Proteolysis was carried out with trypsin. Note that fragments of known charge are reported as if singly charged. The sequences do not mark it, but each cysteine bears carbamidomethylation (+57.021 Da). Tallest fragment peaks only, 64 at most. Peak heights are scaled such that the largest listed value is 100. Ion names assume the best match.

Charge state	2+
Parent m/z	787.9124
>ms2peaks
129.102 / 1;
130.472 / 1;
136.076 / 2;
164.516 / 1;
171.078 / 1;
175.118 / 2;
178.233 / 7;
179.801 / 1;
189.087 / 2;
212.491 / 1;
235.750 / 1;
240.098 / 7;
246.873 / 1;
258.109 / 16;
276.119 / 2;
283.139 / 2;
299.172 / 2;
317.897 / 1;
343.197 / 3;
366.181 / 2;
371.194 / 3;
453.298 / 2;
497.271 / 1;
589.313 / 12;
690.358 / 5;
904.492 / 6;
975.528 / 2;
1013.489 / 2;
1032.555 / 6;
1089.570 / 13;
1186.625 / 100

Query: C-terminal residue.
R = arginine.

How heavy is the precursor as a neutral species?
Computed: 1573.810 Da. Method: (m/z − 1.00728) × 2.

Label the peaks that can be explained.
y_1 +R	175.12
y_5	589.31
y_6 +T	690.36
y_8 +TL	904.49
y_9 +A	975.53
y_10 +G	1032.56
y_11 +G	1089.57
y_12 +P	1186.63
b_2 +TS	189.09
b_3 +S	276.12
b_2-H2O	171.08
b_3-H2O	258.11
b_4-H2O	371.19
PGGA internal	283.14
GATL internal	343.20
PGGATL internal	497.27
immonium Y	136.08

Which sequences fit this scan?
TSSLPGGATLTPGPYR
Conf.: very high, 99%

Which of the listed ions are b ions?
b2 and b3.

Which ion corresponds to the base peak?
m/z 1186.625 is labelled y_12, which refers to the last 12 residues (PGGATLTPGPYR), charge 1+.